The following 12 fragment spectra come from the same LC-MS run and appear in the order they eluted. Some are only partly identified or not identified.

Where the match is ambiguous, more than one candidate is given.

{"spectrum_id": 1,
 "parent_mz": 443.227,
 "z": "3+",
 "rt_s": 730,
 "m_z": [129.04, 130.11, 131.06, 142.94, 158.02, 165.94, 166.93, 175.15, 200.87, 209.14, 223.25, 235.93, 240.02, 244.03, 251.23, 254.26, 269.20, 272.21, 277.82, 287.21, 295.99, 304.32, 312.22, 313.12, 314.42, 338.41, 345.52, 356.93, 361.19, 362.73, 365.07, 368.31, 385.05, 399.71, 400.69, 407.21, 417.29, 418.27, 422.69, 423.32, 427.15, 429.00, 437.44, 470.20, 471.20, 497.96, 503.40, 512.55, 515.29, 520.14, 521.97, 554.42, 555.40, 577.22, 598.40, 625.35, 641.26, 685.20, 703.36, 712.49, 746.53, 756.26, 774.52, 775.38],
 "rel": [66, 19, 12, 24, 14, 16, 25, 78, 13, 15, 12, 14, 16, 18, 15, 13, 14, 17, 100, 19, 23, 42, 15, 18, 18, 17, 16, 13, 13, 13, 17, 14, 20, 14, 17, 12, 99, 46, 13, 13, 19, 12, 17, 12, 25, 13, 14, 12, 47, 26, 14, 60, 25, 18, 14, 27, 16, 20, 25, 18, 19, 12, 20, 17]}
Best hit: K[+14.0157]EQDTSAHLER (50%) / KE[+14.0157]QDTSAHLER (25%) / KEQD[+14.0157]TSAHLER (10%)
The fragments leave the site open.
Ions assigned (first sequence): y1 (175.15), y2 (304.32), y3 (417.29), y4 (554.42), y4²⁺ (277.82), y5 (625.35), y5²⁺ (313.12), y6 (712.49), y6²⁺ (356.93), y7²⁺ (407.21), b2 (272.21), b3²⁺ (200.87), b4 (515.29), b6 (703.36), b10²⁺ (577.22), y2-NH3 (287.21), y4 isotope (555.40)

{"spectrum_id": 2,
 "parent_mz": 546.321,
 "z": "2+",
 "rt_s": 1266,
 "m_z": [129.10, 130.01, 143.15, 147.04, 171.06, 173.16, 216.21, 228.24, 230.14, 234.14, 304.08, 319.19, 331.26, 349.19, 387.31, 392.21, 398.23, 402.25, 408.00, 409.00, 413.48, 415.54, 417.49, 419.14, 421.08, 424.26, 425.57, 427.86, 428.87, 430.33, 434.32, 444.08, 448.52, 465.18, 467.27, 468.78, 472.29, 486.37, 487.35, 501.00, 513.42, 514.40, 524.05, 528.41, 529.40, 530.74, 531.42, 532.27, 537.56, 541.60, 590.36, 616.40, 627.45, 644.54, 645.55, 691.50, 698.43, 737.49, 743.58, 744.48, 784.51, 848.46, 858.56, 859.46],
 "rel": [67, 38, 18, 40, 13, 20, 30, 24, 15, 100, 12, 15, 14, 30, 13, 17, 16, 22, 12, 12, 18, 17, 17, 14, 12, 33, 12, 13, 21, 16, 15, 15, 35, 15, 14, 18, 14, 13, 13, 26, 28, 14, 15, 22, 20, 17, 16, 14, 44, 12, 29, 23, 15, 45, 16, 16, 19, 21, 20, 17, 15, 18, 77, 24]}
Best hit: K[+14.0157]STVTIVDSK (90%)
Ions assigned: y1 (147.04), y2 (234.14), y3 (349.19), y4 (448.52), b2 (230.14), b3 (331.26), b4 (430.33), b5 (531.42), b6 (644.54), b7 (743.58), b8 (858.56), y1-H2O (129.10), b5-H2O (513.42), b6-NH3 (627.45), a4 (402.25), parent-H2O²⁺ (537.56), b6 isotope (645.55), b8 isotope (859.46)

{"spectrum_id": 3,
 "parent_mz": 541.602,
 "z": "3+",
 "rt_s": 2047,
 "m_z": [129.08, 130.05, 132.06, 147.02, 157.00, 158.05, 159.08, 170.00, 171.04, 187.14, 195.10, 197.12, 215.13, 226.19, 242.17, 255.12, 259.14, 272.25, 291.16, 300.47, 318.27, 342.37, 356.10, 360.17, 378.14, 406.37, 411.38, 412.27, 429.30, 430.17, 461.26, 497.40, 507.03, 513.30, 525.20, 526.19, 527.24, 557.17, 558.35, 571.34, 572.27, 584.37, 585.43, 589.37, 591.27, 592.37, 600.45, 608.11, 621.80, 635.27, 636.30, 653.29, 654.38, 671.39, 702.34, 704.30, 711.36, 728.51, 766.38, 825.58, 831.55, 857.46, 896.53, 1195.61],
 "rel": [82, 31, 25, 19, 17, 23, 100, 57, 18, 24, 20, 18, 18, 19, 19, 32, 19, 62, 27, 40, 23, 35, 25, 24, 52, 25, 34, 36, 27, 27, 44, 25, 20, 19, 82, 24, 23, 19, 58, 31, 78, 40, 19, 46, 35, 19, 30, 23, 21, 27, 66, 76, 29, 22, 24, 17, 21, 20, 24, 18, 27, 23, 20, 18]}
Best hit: WLKN[+0.9840]GQEIQM[+15.9949]SGSK (95%)
Ions assigned: y1 (147.02), y3 (291.16), y4 (378.14), y5 (525.20), y6 (653.29), y7 (766.38), y11 (1195.61), b3²⁺ (215.13), b5 (600.45), b6 (728.51), b7 (857.46), b7²⁺ (429.30), y1-H2O (129.08), y4-H2O (360.17), y6-H2O (635.27), y6-NH3 (636.30), b6-NH3 (711.36), a2 or b4²⁺ (272.25), Imm-W (159.08), y5 isotope (526.19), y6 isotope (654.38)

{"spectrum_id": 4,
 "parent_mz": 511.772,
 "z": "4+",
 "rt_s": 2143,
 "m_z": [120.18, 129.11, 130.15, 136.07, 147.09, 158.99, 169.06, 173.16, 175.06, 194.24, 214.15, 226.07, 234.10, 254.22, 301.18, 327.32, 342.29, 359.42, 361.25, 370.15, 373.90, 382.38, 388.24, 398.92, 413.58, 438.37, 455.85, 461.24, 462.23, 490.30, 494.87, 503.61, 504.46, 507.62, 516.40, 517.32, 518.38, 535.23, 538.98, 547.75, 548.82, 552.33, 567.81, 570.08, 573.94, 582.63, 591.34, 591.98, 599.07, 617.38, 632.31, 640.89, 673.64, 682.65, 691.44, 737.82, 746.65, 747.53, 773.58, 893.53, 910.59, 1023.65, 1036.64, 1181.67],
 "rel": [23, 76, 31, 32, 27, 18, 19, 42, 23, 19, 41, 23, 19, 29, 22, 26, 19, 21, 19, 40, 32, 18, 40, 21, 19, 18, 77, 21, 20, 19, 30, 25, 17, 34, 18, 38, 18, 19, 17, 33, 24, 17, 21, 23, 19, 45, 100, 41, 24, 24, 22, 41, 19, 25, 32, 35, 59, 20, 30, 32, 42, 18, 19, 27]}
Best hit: [+27.9949]-KGSSFQTVSALHRENLNK (85%)
Ions assigned: y1 (147.09), y5 (617.38), y6 (773.58), y7 (910.59), y8 (1023.65), y9²⁺ (547.75), y10 (1181.67), y10²⁺ (591.34), y11²⁺ (640.89), y12²⁺ (691.44), b2 (214.15), b3 (301.18), b4 (388.24), b5 (535.23), b11²⁺ (567.81), y9-H2O²⁺ (538.98), y12-H2O²⁺ (682.65), b4-H2O (370.15), b5-H2O (517.32), a1 or y1-H2O (129.11), parent-H2O⁴⁺ (507.62), Imm-F (120.18)

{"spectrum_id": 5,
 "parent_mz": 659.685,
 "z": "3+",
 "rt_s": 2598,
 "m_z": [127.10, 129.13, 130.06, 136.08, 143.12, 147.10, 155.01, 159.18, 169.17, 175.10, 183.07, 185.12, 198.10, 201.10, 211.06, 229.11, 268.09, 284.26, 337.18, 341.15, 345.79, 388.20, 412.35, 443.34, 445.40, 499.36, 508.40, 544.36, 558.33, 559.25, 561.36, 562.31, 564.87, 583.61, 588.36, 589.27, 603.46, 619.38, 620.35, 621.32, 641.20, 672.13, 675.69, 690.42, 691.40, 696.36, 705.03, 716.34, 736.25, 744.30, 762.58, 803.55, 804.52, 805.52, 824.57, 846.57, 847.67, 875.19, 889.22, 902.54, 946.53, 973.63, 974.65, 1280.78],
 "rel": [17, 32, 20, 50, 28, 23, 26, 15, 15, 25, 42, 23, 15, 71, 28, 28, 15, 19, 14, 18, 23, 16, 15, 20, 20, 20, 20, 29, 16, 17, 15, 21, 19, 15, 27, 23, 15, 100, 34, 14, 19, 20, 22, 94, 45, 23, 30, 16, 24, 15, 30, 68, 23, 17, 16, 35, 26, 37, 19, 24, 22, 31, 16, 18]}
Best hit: EVGPADQGSYAVIAGSSK[+14.0157]VK (85%)
Ions assigned: y1 (147.10), y3 (388.20), y5 (562.31), y6 (619.38), y7 (690.42), y7²⁺ (345.79), y8 (803.55), y9 (902.54), y10 (973.63), y13 (1280.78), y13²⁺ (641.20), y14²⁺ (705.03), y15²⁺ (762.58), y17²⁺ (846.57), y17³⁺ (564.87), y18²⁺ (875.19), b2 (229.11), y1-H2O (129.13), y5-H2O (544.36), y12-H2O²⁺ (603.46), b2-H2O (211.06), b3-H2O (268.09), b8-H2O (736.25), a2 (201.10), Imm-Y (136.08), y6 isotope (620.35), y7 isotope (691.40), y8 isotope (804.52), y10 isotope (974.65)

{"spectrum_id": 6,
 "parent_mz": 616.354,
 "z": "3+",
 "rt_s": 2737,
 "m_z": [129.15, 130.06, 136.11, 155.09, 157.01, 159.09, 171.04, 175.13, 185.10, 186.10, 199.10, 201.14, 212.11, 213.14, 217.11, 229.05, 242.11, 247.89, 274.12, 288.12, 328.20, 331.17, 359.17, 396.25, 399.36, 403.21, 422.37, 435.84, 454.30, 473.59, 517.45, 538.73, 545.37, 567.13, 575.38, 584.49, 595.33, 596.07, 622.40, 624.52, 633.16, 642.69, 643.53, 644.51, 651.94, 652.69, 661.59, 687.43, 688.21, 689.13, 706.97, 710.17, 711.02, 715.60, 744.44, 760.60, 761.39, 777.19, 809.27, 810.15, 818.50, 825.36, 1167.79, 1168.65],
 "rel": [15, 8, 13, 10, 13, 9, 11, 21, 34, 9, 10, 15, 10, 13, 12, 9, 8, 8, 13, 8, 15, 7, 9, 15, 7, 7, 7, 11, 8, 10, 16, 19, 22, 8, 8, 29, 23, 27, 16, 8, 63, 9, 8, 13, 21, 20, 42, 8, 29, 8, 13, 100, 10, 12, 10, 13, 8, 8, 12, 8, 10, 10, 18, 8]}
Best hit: VLDTPGPPQNLAVK[+14.0157]EVR (85%)
Ions assigned: y1 (175.13), y2 (274.12), y3 (403.21), y4 (545.37), y5 (644.51), y6 (715.60), y10 (1167.79), y10²⁺ (584.49), y11²⁺ (633.16), y11³⁺ (422.37), y12²⁺ (661.59), y13²⁺ (710.17), y14²⁺ (760.60), b2 (213.14), b3 (328.20), b11²⁺ (567.13), b13²⁺ (651.94), y10-H2O²⁺ (575.38), a2 (185.10), y10 isotope (1168.65)

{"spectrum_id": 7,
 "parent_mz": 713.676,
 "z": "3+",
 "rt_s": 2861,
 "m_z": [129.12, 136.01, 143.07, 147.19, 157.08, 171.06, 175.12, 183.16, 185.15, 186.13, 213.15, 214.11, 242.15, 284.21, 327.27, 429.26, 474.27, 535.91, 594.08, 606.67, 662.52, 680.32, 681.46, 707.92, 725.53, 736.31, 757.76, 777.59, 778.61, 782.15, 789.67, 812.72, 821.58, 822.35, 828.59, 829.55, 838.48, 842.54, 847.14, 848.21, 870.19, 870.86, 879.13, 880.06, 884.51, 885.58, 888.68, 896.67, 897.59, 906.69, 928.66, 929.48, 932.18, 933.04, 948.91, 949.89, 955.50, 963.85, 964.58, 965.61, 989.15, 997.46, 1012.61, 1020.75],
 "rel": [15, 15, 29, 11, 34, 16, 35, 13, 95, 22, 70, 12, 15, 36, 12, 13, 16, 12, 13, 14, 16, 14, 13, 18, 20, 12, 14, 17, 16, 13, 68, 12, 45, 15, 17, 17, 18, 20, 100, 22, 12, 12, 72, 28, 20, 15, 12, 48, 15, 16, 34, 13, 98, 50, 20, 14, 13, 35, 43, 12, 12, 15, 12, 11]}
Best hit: VLAVN[+0.9840]QENERLM[+15.9949]EEYER (45%) / VLAVNQEN[+0.9840]ERLM[+15.9949]EEYER (35%) / VLAVNQ[+0.9840]ENERLM[+15.9949]EEYER (10%)
The fragments leave the site open.
Ions assigned (first sequence): y1 (175.12), y11²⁺ (757.76), y12²⁺ (821.58), y13²⁺ (879.13), y14²⁺ (928.66), y15²⁺ (963.85), y16²⁺ (1020.75), b2 (213.15), b3 (284.21), y1-H2O (157.08), a2 (185.15), Imm-Y (136.01)

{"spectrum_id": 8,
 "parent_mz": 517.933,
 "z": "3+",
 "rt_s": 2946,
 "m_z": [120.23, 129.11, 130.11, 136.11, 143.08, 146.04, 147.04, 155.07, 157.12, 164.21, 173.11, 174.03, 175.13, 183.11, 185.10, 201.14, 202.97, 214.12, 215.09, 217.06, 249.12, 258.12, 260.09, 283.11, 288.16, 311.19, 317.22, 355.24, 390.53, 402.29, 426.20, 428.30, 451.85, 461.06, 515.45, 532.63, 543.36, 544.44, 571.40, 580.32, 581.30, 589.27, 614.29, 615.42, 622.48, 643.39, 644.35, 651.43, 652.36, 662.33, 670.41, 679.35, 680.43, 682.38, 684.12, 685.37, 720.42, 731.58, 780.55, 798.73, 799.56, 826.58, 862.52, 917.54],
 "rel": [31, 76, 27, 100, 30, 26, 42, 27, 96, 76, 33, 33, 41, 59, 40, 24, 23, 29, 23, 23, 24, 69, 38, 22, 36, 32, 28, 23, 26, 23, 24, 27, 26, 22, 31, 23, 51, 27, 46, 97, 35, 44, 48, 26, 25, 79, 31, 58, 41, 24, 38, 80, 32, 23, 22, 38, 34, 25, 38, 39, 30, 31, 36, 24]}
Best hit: K[+14.0157]AITDAAM[+15.9949]MAEELK (70%) / K[+14.0157]AITDAAMM[+15.9949]AEELK (20%)
The fragments leave the site open.
Ions assigned (first sequence): y1 (147.04), y2 (260.09), y5 (589.27), y6 (720.42), b2 (214.12), b3²⁺ (164.21), b4 (428.30), b5 (543.36), b6 (614.29), b7 (685.37), b6 isotope (615.42)

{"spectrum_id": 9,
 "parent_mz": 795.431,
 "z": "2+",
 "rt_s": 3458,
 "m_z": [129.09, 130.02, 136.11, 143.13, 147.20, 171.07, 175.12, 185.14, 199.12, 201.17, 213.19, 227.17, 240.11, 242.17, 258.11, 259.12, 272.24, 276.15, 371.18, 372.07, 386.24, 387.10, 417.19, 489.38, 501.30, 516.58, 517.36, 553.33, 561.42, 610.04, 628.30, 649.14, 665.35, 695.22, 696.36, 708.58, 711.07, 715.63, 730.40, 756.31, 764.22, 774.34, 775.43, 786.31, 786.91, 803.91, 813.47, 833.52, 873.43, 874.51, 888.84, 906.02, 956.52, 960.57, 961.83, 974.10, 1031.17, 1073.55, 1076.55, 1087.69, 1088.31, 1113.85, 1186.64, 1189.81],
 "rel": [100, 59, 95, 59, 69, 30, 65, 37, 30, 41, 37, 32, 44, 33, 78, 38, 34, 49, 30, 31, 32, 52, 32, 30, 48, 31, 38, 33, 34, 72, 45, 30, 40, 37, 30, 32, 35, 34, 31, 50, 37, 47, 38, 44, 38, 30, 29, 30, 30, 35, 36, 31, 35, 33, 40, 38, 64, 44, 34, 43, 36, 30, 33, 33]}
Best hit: ELEEK[+14.0157]MVSLLQEK (85%)
Ions assigned: y1 (147.20), y2 (276.15), y4 (517.36), y10²⁺ (610.04), b3 (372.07), b4 (501.30), b6 (774.34), b7 (873.43), b8 (960.57), b9 (1073.55), b10 (1186.64), y1-H2O (129.09), b11-H2O²⁺ (649.14), parent-H2O²⁺ (786.31)

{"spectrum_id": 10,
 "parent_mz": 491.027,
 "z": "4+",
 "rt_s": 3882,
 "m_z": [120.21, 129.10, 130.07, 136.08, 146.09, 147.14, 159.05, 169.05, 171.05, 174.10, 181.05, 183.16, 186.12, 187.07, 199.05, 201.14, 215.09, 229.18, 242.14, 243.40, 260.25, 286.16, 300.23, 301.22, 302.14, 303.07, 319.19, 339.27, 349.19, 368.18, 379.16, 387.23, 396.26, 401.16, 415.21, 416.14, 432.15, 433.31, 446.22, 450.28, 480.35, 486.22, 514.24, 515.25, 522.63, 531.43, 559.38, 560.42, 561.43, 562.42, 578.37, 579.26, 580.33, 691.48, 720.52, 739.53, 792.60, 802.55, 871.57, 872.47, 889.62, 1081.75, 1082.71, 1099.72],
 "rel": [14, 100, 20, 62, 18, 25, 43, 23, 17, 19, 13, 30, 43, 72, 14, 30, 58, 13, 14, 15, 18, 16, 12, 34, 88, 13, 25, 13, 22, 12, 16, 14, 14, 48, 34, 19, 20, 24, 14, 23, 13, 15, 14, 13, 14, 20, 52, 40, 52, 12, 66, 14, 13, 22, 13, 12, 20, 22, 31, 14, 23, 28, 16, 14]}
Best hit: VDADIYGKPIPTIQW[+3.9949]IK (90%)
Ions assigned: y1 (147.14), y2 (260.25), y3 (450.28), y4 (578.37), y5 (691.48), y6 (792.60), y7 (889.62), y9 (1099.72), y14³⁺ (559.38), b2 (215.09), b3 (286.16), b4 (401.16), b4²⁺ (201.14), b5 (514.24), b9²⁺ (480.35), y1-H2O (129.10), y3-NH3 (433.31), a2 (187.07), Imm-Y (136.08), y4 isotope (579.26)

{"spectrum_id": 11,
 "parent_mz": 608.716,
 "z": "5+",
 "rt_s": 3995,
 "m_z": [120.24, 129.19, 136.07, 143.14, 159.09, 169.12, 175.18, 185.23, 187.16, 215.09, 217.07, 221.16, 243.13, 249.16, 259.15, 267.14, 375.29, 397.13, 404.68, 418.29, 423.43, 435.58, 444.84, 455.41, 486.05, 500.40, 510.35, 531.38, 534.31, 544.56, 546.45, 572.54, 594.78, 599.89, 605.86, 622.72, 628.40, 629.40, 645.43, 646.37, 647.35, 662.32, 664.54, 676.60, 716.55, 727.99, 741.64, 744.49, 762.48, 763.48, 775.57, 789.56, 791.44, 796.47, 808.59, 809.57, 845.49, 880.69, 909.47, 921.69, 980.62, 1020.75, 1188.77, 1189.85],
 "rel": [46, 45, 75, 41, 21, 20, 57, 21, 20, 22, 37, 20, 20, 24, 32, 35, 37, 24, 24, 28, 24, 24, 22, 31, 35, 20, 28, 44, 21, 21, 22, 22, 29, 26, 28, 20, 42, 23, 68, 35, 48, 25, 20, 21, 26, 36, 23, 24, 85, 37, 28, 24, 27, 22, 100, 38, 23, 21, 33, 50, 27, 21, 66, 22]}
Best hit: not identified

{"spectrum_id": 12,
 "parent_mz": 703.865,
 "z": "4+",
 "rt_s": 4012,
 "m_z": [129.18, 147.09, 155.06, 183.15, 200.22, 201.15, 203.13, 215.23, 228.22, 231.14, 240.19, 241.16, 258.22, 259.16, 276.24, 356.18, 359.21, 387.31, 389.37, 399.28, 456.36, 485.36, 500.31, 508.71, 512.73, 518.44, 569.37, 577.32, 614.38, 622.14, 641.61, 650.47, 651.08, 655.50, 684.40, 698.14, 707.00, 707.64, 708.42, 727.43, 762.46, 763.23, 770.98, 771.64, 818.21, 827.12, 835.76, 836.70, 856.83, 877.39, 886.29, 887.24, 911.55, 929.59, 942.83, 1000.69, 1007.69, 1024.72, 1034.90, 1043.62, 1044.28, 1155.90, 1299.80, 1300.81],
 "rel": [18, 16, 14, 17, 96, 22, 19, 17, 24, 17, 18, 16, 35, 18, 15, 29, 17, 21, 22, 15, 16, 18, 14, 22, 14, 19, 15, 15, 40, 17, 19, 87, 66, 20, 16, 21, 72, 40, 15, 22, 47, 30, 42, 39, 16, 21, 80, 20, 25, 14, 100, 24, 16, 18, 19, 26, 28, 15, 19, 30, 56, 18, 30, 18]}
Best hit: NLQEEISDLTEQLGSSGK[+14.0157]TIHELEK (80%)
Ions assigned: y1 (147.09), y2 (276.24), y3 (389.37), y4 (518.44), y5 (655.50), y11²⁺ (622.14), y12 (1299.80), y12²⁺ (650.47), y13²⁺ (707.00), y14²⁺ (770.98), y15²⁺ (835.76), y16²⁺ (886.29), y17²⁺ (942.83), y19²⁺ (1043.62), b2 (228.22), b3 (356.18), b4 (485.36), b5 (614.38), b6 (727.43), b8 (929.59), y1-H2O (129.18), y2-H2O (258.22), y4-H2O (500.31), y12-H2O²⁺ (641.61), y13-H2O²⁺ (698.14), b8-H2O (911.55), a2 (200.22), y21-H2O²⁺ or y10 (1155.90), y12 isotope (1300.81)

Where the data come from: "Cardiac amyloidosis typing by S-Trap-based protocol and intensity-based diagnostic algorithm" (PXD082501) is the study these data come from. The sample derives from Homo sapiens. Sample conditions: material: endomyocardial biopsy, amyloid-rich microdissected area; clinical group: cardiac amyloidosis; extract: S-Trap tryptic digest. The proteins underwent trypsin digestion. The spectra come from Orbitrap Fusion, and fragmentation was by HCD. Expect fragment mass errors of up to 0.5 m/z.